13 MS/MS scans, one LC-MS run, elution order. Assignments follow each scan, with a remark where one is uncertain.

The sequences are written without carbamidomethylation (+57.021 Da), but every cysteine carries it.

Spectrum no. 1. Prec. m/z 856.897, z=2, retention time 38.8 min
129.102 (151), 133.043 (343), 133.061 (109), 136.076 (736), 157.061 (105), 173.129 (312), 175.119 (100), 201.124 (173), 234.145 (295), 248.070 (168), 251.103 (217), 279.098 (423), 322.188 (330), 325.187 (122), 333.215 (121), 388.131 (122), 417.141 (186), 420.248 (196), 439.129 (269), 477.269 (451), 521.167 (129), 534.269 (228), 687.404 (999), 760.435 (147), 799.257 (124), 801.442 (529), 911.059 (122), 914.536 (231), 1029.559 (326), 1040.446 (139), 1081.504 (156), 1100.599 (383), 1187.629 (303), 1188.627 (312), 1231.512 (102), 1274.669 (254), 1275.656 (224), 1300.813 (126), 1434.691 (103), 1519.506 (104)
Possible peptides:
* YDCSSADINPIGSVSK - 0.99
Theoretical neutral mass: 1711.7723 Da
Ions assigned:
y7: 687.404
imm. Y: 136.076
y8: 801.442
y5: 477.269
b2: 279.098
y11: 1100.599
imm. C(cam): 133.043
y10: 1029.559
y12 isotope: 1188.627
y12: 1187.629
y2: 234.145
b3: 439.129
y13: 1274.669
y9: 914.536
a2: 251.103
y4: 420.248
internal CS: 248.070
y1-H2O: 129.102
b7: 799.257
internal INP: 325.187
y3: 333.215
y14: 1434.691

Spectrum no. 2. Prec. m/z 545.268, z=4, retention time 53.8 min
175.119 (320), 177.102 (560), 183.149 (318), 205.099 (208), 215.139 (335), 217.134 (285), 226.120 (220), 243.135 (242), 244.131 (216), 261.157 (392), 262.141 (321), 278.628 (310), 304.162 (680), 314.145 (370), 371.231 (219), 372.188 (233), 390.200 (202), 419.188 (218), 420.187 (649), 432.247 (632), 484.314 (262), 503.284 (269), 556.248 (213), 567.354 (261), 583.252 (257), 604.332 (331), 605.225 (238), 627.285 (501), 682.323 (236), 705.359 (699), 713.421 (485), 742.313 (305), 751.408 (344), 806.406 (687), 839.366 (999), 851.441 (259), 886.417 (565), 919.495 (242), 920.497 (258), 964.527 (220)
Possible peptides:
* FPLSVRPFYTMPDAHDER - 0.90
Theoretical neutral mass: 2177.0364 Da
Ions assigned:
y7: 839.366
y2: 304.162
y7(2+): 420.187
y5: 627.285
y5(2+): 314.145
y1: 175.119
y4(2+): 278.628
y6: 742.313
a2: 217.134
y3: 419.188
y4: 556.248
Apparently also in the isolation window: KIEITQLTCLGLDK (3+), giving y2 262.141, b3 371.231, y4 432.247, b4 484.314, y6 705.359, b6 713.421, y7 806.406, y8 919.495

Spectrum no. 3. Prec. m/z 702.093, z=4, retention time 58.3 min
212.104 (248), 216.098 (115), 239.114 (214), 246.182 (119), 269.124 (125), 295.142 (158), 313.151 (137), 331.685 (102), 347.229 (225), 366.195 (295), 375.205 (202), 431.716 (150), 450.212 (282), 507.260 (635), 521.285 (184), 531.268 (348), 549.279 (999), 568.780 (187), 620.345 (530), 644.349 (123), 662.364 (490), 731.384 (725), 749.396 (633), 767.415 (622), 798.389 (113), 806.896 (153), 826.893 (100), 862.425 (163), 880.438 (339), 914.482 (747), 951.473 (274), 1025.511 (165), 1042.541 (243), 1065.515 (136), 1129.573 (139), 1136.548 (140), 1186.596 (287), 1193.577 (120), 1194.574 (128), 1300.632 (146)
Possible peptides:
* HTGPGVLSMANAGPNTNGSQFFLCTVK - 0.99
Theoretical neutral mass: 2804.3374 Da
Ions assigned:
b6: 549.279
y7: 914.482
b8-H2O: 731.384
y4: 507.260
b8: 749.396
y6: 767.415
y5: 620.345
b7: 662.364
b6-H2O: 531.268
b9: 880.438
b8-H2O(2+): 366.195
y10: 1186.596
b5: 450.212
b10: 951.473
internal PN: 212.104
y8: 1042.541
y3: 347.229
b2: 239.114
b8(2+): 375.205
b12(2+): 568.780
a6: 521.285
y8-NH3: 1025.511
b9-H2O: 862.425
internal FF: 295.142
y14(2+): 806.896
b9-H2O(2+): 431.716
y11: 1300.632
b12: 1136.548
y9: 1129.573
internal PNT: 313.151
b11: 1065.515
b13 isotope: 1194.574
internal GPN: 269.124
b7-H2O: 644.349
b13: 1193.577
y2: 246.182
internal NT: 216.098
y14-NH3(2+): 798.389
b7(2+): 331.685
y15-NH3(2+): 826.893

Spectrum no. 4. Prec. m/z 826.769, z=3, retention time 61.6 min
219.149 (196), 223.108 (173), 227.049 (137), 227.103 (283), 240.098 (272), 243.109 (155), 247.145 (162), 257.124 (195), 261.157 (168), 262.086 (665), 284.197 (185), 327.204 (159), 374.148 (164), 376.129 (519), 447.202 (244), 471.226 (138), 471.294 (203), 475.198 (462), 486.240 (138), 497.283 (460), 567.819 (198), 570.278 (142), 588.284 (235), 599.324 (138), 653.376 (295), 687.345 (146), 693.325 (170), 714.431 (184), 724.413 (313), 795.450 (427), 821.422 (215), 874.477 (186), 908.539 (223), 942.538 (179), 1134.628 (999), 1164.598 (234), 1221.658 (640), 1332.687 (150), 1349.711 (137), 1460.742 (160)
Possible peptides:
* TCNVLVALEQQSPEIAAGVHVNK selected as M+1 - 0.90
Theoretical neutral mass: 2476.2744 Da
Ions assigned:
y11: 1134.628
b2: 262.086
y12: 1221.658
b3: 376.129
b4: 475.198
y4: 497.283
y8: 795.450
y7: 724.413
y6: 653.376
internal PE: 227.103
a4: 447.202
b5: 588.284
y9: 908.539
y11(2+): 567.819
internal QQ: 257.124
internal LVA: 284.197
y2: 261.157
internal CNV: 374.148
y14-NH3: 1460.742
internal NVL: 327.204
y13-NH3: 1332.687
b6: 687.345
b5-H2O: 570.278
y13: 1349.711

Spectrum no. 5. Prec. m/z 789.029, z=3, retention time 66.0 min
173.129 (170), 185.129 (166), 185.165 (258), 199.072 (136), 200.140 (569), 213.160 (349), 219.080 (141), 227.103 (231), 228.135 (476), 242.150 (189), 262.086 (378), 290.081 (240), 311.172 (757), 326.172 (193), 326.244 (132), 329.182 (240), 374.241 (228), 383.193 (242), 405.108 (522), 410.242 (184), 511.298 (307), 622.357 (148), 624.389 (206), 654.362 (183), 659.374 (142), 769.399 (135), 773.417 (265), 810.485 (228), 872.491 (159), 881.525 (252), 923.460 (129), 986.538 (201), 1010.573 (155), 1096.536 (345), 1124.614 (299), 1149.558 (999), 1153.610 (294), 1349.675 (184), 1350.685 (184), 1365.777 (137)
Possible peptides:
* CEDMSMLTCLNEASVLHNLK - 0.90
Theoretical neutral mass: 2364.0582 Da
Ions assigned:
b3: 405.108
a2: 262.086
y4: 511.298
y10: 1124.614
y8: 881.525
b2: 290.081
y7: 810.485
y3: 374.241
y5: 624.389
y9: 1010.573

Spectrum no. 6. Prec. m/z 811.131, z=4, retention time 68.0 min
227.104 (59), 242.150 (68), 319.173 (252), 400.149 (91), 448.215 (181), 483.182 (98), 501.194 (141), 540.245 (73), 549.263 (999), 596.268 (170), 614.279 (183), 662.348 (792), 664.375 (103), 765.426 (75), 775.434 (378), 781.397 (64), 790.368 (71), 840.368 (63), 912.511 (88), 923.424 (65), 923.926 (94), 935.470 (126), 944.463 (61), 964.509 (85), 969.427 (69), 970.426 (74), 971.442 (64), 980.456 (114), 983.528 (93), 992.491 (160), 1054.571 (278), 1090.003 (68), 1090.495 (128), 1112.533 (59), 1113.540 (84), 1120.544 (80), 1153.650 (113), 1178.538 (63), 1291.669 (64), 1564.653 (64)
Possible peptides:
* AGINNSDMEFVQFHPTGIYGAGCLITEGSR - 0.90
Theoretical neutral mass: 3240.4968 Da
Ions assigned:
y5: 549.263
y6: 662.348
y7: 775.434
y3: 319.173
y4: 448.215
y9: 992.491
y8: 935.470
b17(2+) isotope: 923.926
y11: 1120.544
b6-NH3: 540.245
b3: 242.150
b20(2+): 1090.003
b17(2+): 923.424
b18-NH3(2+): 971.442

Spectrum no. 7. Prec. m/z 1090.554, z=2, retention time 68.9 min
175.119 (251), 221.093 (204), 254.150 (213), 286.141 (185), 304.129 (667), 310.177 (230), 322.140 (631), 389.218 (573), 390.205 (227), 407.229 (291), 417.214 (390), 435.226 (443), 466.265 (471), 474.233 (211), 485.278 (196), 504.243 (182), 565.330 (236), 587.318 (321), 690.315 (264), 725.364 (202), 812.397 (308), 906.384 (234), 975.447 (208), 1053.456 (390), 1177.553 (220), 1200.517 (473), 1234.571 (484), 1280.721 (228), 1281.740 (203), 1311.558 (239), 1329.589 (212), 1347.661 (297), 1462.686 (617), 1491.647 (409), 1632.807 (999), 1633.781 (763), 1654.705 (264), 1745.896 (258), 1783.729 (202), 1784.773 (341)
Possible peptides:
* YGTIIGIDLGTTYSCVGVYK - 0.99
Theoretical neutral mass: 2179.0871 Da
Ions assigned:
y15: 1632.807
b3-H2O: 304.129
b3: 322.140
y13: 1462.686
y11: 1234.571
y4: 466.265
b4: 435.226
b4-H2O: 417.214
b6-H2O: 587.318
y7: 812.397
y12: 1347.661
a4: 407.229
y16: 1745.896
y5: 565.330
y2: 310.177
y10: 1177.553
y8: 975.447
b2: 221.093
y6: 725.364
internal GID: 286.141

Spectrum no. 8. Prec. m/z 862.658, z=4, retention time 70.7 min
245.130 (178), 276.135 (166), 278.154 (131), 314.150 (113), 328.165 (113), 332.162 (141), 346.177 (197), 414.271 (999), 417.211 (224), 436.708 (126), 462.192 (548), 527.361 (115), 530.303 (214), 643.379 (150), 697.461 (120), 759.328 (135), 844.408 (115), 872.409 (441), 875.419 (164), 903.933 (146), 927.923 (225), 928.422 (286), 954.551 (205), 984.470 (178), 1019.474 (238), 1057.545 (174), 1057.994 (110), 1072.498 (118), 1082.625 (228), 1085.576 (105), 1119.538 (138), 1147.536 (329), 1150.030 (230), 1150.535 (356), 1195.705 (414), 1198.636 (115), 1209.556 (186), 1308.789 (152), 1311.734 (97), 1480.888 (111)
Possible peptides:
* FRCPEALFQPSFLGMESAGIHETSYNSIMK - 0.60
* anything else - 0.40
Ions assigned:
y21(2+) isotope: 1150.535
y17(2+) isotope: 928.422
y21(2+): 1150.030
y17(2+): 927.923
y10: 1209.556
y18(2+): 984.470
y2: 278.154
y9: 1072.498
y19(2+): 1057.994

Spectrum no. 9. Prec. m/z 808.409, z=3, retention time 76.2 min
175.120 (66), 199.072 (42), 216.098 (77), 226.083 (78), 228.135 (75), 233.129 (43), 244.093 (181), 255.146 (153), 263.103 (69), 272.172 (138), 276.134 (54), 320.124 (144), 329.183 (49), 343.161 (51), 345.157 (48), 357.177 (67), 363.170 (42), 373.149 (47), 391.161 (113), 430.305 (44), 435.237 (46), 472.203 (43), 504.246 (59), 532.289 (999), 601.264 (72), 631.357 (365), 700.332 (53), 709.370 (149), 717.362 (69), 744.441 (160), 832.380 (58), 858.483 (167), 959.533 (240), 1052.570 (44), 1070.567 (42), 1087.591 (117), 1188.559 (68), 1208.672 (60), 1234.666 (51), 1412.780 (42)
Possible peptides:
* FDGALNVDLNEFQTNLVPYPR selected as M+1 - 0.90
Theoretical neutral mass: 2421.1965 Da
Ions assigned:
y4: 532.289
y5: 631.357
y8: 959.533
internal NE: 244.093
y7: 858.483
y6: 744.441
y2-NH3: 255.146
b3: 320.124
y2: 272.172
y9: 1087.591
b4: 391.161
internal NE-H2O: 226.083
internal TN: 216.098
internal LN: 228.135
b6-NH3: 601.264
b2: 263.103
b7: 717.362
b11: 1188.559
internal LNE: 357.177
y1: 175.120
b5: 504.246
b8: 832.380
internal FQ: 276.134
b7-NH3: 700.332
y10: 1234.666
internal DLN: 343.161
internal TNL: 329.183
b4-H2O: 373.149
y3: 435.237
internal DLNE: 472.203
y9-NH3: 1070.567

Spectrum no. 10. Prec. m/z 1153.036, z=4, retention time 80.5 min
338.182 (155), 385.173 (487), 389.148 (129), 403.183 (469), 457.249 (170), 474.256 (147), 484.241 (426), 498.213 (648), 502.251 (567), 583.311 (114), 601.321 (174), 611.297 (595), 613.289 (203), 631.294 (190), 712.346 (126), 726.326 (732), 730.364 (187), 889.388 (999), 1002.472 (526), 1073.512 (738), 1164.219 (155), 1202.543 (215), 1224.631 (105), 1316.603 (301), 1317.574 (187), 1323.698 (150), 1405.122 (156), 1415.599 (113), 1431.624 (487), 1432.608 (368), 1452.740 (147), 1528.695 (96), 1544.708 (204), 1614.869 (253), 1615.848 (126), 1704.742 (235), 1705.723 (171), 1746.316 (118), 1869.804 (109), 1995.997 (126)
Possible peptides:
* VSDTVVEPYNATLSVHQLVENTDETYCIDNEALYDICYR - 0.90
Theoretical neutral mass: 4608.0949 Da
Ions assigned:
y6: 889.388
y8: 1073.512
y5: 726.326
y3: 498.213
y4: 611.297
b5: 502.251
y7: 1002.472
y11: 1431.624
b4-H2O: 385.173
b4: 403.183
b5-H2O: 484.241
y10: 1316.603
y13: 1704.742
y9: 1202.543
y12: 1544.708
b7: 730.364
b6: 601.321
y2: 338.182
a5: 474.256
internal CID: 389.148
b7-H2O: 712.346
b6-H2O: 583.311

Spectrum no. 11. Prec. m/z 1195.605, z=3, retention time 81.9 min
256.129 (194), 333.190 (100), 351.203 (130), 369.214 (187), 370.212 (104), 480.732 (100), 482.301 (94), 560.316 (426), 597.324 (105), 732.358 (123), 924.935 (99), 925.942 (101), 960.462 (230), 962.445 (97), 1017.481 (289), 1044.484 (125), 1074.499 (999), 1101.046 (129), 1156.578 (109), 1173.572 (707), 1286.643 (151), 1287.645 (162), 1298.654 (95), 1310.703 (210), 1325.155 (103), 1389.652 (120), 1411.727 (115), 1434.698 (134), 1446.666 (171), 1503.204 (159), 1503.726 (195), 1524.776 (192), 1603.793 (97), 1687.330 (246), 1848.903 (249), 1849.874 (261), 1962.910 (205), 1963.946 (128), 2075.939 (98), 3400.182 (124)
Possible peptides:
* VIPASLLDESTVFHINPCGTFIVGGPMGDAGVTGR - 0.90
Theoretical neutral mass: 3583.7803 Da
Ions assigned:
y12: 1074.499
y13: 1173.572
y6: 560.316
y11: 1017.481
y19: 1848.903
y10: 960.462
y20: 1962.910
internal PAS: 256.129
internal IPAS: 369.214
y14 isotope: 1287.645
y14: 1286.643
y8: 732.358
internal PASLLD: 597.324
y3: 333.190
y10(2+): 480.732
y19(2+): 924.935
internal PASLL: 482.301

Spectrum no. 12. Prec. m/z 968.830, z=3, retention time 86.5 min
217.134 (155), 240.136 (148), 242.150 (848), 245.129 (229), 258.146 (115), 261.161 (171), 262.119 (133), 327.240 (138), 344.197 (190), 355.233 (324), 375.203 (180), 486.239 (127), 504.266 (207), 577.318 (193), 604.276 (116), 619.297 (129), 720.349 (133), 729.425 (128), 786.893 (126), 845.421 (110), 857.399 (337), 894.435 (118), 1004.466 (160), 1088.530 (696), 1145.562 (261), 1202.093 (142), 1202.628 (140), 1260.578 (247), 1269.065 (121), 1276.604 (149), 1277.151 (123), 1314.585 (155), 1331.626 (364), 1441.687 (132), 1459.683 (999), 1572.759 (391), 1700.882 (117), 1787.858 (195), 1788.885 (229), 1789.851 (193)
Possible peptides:
* AAVLFNIGSLMSQIGAAQQFHTDDEIK - 0.99
Theoretical neutral mass: 2903.4487 Da
Ions assigned:
y13: 1459.683
b3: 242.150
y20(2+): 1088.530
y14: 1572.759
y11: 1331.626
y7: 857.399
b4: 355.233
y10: 1260.578
y4: 504.266
y16: 1787.858
internal LFN: 375.203
internal LF: 261.161
y8: 1004.466
y11-NH3: 1314.585
internal IGS-H2O: 240.136
y22(2+): 1202.093
a4: 327.240
internal FN: 262.119
y6: 720.349
y13-H2O: 1441.687
y5: 619.297
b7: 729.425
y14(2+): 786.893
y16(2+): 894.435
internal IGS: 258.146

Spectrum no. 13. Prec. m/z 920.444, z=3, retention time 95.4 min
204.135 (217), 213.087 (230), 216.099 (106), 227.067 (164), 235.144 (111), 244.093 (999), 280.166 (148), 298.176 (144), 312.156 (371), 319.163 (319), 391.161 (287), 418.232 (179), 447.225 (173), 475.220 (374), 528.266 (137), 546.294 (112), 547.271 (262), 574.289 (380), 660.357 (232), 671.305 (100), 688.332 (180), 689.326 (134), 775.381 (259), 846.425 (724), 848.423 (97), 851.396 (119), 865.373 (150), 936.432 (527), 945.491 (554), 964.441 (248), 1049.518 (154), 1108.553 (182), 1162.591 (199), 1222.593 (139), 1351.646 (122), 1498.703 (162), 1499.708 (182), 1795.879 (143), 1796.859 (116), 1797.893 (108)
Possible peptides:
* DQFPDVYVPTVFENYVADIEVDGK - 0.99
Theoretical neutral mass: 2758.3014 Da
Ions assigned:
b2: 244.093
y8: 846.425
y9: 945.491
internal PDVYV: 574.289
internal PDVY: 475.220
internal PDV: 312.156
y3: 319.163
b3: 391.161
y5: 547.271
y7: 775.381
b8: 964.441
y6: 660.357
internal PD: 213.087
y2: 204.135
y13 isotope: 1499.708
y10: 1108.553
internal PTVFEN: 688.332
y4: 418.232
b2-NH3: 227.067
y13: 1498.703
b7: 865.373
internal VPT-H2O: 280.166
internal VPT: 298.176
y16: 1795.879
y11: 1222.593
y12: 1351.646
a2: 216.099

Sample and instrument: The digestion used trypsin. How were the ions fragmented? By HCD.